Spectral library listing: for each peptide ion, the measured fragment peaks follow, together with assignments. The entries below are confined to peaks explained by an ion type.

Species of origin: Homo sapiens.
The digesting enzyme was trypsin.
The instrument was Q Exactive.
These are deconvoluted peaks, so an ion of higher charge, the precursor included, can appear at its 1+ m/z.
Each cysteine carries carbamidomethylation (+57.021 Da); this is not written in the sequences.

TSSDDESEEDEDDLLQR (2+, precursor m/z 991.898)
161.092|29.9 = a2,
171.077|39.0 = b2-H2O,
175.119|100.0 = y1,
189.088|40.7 = b2,
258.109|17.0 = b3-H2O,
303.177|43.2 = y2,
318.094|25.3 = int(SDD),
416.262|39.7 = y3,
529.348|43.0 = y4,
644.374|48.9 = y5,
759.404|27.2 = y6,
888.445|40.5 = y7,
1003.471|52.3 = y8,
1132.514|46.5 = y9,
1261.561|23.8 = y10,
1348.591|70.1 = y11
Match confidence: almost certain, 99%